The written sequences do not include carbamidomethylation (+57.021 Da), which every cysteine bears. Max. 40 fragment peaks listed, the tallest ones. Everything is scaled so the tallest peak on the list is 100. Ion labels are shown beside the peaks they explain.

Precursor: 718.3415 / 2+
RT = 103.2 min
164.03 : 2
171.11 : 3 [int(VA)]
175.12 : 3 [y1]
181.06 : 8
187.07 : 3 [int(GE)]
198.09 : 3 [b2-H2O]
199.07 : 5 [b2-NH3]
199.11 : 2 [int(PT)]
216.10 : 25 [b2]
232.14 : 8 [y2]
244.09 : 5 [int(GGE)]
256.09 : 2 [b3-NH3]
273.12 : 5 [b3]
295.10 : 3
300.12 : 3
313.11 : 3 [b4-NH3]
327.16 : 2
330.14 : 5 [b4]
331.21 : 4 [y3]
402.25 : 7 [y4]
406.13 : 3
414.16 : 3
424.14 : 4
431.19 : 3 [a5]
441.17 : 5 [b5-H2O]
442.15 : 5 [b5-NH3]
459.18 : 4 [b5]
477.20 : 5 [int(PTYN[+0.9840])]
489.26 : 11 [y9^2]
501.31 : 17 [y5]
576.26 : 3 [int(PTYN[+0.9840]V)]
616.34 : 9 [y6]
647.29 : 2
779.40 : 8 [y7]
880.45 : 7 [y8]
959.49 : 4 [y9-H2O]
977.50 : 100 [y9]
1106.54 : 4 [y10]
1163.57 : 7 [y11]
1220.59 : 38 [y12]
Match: SQGGEPTYN[+0.9840]VAVGR, 99%
Chemical formula: C60H94N18O23
Theoretical neutral mass: 1434.6739 Da
From protein: Profilin-2 (PFN2, P35080)
Residues: 92-105
Protein's organism: Homo sapiens
Measured neutral mass: 1434.668 Da
Residues whose order the peaks leave open: S1-Q2

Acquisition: Material from Homo sapiens was analysed. The sample: strain: U2OS; material: whole cell lysate; method: SILAC (light vs heavy arginine), Q Exactive Top10 DDA. Protease for the digest: trypsin. The peptide ions were fragmented by HCD.